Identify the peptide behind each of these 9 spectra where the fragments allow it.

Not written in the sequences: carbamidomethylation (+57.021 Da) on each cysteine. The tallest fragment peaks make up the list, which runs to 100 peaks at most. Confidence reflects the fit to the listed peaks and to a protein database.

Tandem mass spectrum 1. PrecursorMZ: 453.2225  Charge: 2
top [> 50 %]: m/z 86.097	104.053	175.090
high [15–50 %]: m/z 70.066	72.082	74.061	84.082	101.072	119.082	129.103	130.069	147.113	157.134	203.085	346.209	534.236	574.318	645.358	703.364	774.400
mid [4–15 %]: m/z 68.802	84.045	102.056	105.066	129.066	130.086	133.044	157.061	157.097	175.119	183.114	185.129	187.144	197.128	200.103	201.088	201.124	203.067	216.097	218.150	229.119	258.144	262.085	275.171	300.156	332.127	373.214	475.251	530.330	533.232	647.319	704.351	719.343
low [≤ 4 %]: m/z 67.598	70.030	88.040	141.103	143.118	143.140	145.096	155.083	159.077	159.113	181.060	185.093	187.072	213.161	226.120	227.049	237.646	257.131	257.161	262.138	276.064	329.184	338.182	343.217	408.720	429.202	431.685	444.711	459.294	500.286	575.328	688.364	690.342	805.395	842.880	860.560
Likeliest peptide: MAEVEAQK
P(correct): 0.99
Not ruled out: none
Ion assignments: immonium M = 104.053; a2 = 175.090; b2 = 203.085; y1-H2O = 129.103; immonium V = 72.082; y1 = 147.113; y7 = 774.400; y6 = 703.364; immonium K-NH3 = 84.082; y3 = 346.209; y5 = 574.318; immonium Q = 101.072; immonium E-H2O = 84.045; y2-NH3 = 258.144; y1-NH3 = 130.086; immonium E = 102.056; y2 = 275.171; b3 = 332.127; y4 = 475.251; internal AEV = 300.156; y2-H2O = 257.161; y3-NH3 = 329.184; precursor-NH3++ = 444.711

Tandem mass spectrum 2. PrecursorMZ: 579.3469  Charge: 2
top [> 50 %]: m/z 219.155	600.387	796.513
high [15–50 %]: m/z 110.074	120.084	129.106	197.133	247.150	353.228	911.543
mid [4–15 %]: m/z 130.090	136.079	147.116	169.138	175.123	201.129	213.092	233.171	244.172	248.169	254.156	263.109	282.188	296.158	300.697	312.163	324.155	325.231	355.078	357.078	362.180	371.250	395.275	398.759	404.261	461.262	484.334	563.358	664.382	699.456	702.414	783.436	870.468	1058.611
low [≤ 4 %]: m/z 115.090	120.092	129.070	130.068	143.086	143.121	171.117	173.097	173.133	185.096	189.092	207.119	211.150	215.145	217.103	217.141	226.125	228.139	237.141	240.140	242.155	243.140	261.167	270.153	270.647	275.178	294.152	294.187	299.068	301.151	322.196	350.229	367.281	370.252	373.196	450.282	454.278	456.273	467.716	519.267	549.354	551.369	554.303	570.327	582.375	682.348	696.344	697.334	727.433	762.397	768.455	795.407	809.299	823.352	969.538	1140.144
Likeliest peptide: VFDVPIRRR
P(correct): 0.75
Not ruled out: none
Ion assignments: y4 = 600.387; y6 = 796.513; y7 = 911.543; y6++ = 398.759; y8 = 1058.611; y4++ = 300.697; precursor-H2O++ = 570.327; y7++ = 456.273

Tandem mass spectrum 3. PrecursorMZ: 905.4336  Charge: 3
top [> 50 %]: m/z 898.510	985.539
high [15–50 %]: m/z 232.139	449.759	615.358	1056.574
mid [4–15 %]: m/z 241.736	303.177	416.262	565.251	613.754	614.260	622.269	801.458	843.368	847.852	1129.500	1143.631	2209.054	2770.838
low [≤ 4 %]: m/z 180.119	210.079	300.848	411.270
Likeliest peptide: MEERPAETNANVDNSASPSVAQLAGR
P(correct): 0.90
Not ruled out: none
Ion assignments: y9 = 898.510; y10 = 985.539; y9++ = 449.759; y6 = 615.358; y11 = 1056.574; y2 = 232.139; y8 = 801.458; b10 = 1129.500; b11++ = 622.269; b7 = 843.368; y3 = 303.177; b10++ = 565.251; y4 = 416.262; b11-NH3++ isotope = 614.260; b11-NH3++ = 613.754

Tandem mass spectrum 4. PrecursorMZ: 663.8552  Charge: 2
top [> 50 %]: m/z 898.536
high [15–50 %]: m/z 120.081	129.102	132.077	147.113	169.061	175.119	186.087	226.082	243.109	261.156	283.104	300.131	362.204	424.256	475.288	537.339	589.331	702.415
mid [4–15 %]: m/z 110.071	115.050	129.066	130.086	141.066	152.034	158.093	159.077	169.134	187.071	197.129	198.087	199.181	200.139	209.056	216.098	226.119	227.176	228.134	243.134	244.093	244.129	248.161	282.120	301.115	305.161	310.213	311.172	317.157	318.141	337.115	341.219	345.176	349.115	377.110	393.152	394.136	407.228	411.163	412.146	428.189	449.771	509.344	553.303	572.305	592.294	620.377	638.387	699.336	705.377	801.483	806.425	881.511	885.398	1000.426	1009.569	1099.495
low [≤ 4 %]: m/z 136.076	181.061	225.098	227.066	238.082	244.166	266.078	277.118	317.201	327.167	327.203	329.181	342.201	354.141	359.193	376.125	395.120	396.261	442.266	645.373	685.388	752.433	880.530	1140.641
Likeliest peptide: GQNQPVLNITNK via the M+1 peak
P(correct): 0.55
Not ruled out: GQNQ[Deamidated]PVLNITNK, 0.30
Ion assignments under the best match: y8 = 898.536; b2 = 186.087; internal PVLN = 424.256; internal QN = 243.109; y6 = 702.415; y3 = 362.204; y5 = 589.331; b2-NH3 = 169.061; y2 = 261.156; y1-H2O = 129.102; internal PVLNI = 537.339; b3-NH3 = 283.104; b3 = 300.131; y4 = 475.288; y1 = 147.113; internal LN = 228.134; internal PV = 197.129; internal PV-CO = 169.134; y7 = 801.483; internal PVL = 310.213; internal TN = 216.098; y9-NH3 = 1009.569; y8-NH3 = 881.511; b4-NH3 = 411.163; y1-NH3 = 130.086; internal TN-H2O = 198.087; internal PVLNIT = 638.387; y2-NH3 = 244.129; internal QP = 226.119; internal LNI = 341.219; internal NIT-H2O = 311.172; y3-NH3 = 345.176; y5-NH3 = 572.305; b3-H2O = 282.120; internal LN-CO = 200.139; y8++ = 449.771; b4 = 428.189; a2 = 158.093; internal VLN = 327.203; y8-H2O = 880.530; y10 = 1140.641; internal NIT = 329.181; y6-NH3 = 685.388; internal LNIT = 442.266

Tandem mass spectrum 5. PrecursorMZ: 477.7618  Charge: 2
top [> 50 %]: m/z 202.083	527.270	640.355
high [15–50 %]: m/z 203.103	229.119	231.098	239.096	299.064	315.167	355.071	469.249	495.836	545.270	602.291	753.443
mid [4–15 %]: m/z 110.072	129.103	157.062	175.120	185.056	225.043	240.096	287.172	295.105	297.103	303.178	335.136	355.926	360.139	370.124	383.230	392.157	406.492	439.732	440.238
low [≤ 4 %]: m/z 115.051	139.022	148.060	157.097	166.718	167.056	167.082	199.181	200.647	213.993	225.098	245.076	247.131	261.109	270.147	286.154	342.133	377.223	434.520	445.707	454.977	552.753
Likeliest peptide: SNLISHQR
P(correct): 0.98
Not ruled out: none
Ion assignments: y4 = 527.270; b2 = 202.083; y5 = 640.355; b3 = 315.167; y6 = 753.443; precursor-NH3++ = 469.249; y3 = 440.238; y2 = 303.178; b2-NH3 = 185.056; y1 = 175.120; immonium H = 110.072; a3 = 287.172; y6++ = 377.223; internal SH = 225.098; y2-NH3 = 286.154

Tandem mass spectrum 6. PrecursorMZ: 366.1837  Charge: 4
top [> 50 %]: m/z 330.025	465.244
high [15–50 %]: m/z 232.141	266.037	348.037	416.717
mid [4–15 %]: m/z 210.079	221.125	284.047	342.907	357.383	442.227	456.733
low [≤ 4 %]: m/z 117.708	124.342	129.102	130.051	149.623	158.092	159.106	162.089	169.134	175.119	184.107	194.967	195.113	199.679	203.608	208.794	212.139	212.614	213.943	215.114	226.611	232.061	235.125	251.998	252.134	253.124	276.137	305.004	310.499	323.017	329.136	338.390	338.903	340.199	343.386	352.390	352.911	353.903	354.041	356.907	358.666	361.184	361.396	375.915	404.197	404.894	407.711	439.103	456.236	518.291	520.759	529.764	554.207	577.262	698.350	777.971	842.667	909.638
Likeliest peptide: M[Oxidation]KQEPVRSEEGR
P(correct): 0.99
Not ruled out: none
Ion assignments: y8++ = 465.244; y7++ = 416.717; y2 = 232.141; y8-NH3++ = 456.733; y3 = 361.184; y9-H2O++ = 520.759; internal PVRSEE = 698.350; b3-CH4SO = 340.199; y5 = 577.262; y8+++ = 310.499; b3 = 404.197; b2 = 276.137; y7-H2O++ = 407.711; b2-CH4SO = 212.139; y6-NH3++ = 358.666; y8-H2O++ = 456.236; y9++ = 529.764; y1-NH3 = 158.092; y2-NH3 = 215.114; y1 = 175.119

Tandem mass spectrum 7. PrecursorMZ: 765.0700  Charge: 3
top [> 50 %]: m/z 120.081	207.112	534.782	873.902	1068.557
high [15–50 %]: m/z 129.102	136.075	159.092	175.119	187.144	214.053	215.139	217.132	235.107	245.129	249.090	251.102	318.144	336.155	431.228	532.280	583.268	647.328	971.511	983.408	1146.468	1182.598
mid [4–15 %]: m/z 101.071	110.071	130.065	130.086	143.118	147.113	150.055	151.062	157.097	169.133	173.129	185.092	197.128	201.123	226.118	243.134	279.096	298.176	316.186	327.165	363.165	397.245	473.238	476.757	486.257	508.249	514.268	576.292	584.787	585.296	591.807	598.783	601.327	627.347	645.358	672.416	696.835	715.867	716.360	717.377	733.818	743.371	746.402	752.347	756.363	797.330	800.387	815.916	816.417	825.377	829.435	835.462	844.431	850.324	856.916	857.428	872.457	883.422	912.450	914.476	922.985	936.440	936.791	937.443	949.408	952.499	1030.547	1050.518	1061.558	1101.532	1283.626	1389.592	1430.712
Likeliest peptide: SFTLTITVFTNPPQVATYHR
P(correct): 0.99
Not ruled out: none
Ion assignments: y9++ = 534.782; y9 = 1068.557; immonium F = 120.081; a2 = 207.112; immonium Y = 136.075; b2 = 235.107; y8 = 971.511; b3-H2O = 318.144; b3 = 336.155; b4-H2O = 431.228; y1 = 175.119; b5-H2O = 532.280; y5 = 647.328; internal TL-CO = 187.144; y10 = 1182.598; internal TL = 215.139; y12++ = 715.867; internal TLT-H2O = 298.176; y6 = 746.402; internal TV = 201.123; immonium Q = 101.071; internal TLT = 316.186; y14++ isotope = 816.417; y14++ = 815.916; immonium H = 110.071; y15++ = 872.457; y12 = 1430.712; y11 = 1283.626; y8++ = 486.257; internal PQ = 226.118; y4 = 576.292; b6-H2O = 645.358; y10++ = 591.807; y16-NH3++ = 914.476; y16++ = 922.985; internal TL-H2O = 197.128; internal FTN = 363.165; y7-NH3 = 857.428; internal TV-CO = 173.129

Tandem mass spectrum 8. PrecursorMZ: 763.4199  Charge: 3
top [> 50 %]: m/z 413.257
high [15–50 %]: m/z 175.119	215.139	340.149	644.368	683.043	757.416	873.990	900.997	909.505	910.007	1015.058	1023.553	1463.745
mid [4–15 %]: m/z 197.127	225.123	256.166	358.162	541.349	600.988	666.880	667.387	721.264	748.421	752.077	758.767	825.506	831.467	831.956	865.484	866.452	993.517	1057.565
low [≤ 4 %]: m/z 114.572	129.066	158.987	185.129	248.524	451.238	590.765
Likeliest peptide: EIDIAATLEHVRDQRPGLVR
P(correct): 0.90
Not ruled out: none
Ion assignments: y7++ = 413.257; precursor-H2O+++ = 757.416; a2 = 215.139; y16++ isotope = 910.007; b13 = 1463.745; y17+++ = 644.368; b3-H2O = 340.149; y16++ = 909.505; y18++ = 1023.553; y15++ = 873.990; y18-NH3++ = 1015.058; y16-NH3++ = 900.997; y1 = 175.119; b3 = 358.162; y7 = 825.506; y5 = 541.349; b19++ = 1057.565; y11++ isotope = 667.387; y15-NH3++ = 865.484; y11++ = 666.880; b2-H2O = 225.123; internal IAA = 256.166; internal IA = 185.129

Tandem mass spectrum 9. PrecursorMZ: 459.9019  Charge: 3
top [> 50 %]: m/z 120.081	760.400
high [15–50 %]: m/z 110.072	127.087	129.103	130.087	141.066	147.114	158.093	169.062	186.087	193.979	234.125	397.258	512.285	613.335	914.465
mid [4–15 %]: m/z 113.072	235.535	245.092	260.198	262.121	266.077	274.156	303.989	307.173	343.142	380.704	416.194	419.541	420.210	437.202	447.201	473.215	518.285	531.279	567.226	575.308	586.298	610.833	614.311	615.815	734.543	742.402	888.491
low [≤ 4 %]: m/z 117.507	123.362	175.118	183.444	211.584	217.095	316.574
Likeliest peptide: [Carbamyl]-NANFKFTDHLK
P(correct): 0.99
Not ruled out: none
Ion assignments: immonium F = 120.081; y6 = 760.400; y5 = 613.335; internal AN-CO = 158.093; internal AN = 186.087; y3 = 397.258; y1-H2O = 129.103; internal NF-CO = 234.125; immonium H = 110.072; y4 = 512.285; y1-NH3 = 130.087; y1 = 147.114; y6++ = 380.704; y2 = 260.198; y6-H2O = 742.402; b3 = 343.142; y8++ = 518.285; y7 = 888.491; y9++ = 575.308; internal NF = 262.121; y10++ = 610.833; y5++ = 307.173

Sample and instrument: The sample under study is from Homo sapiens. Enzyme used for proteolysis: trypsin. These are HCD spectra.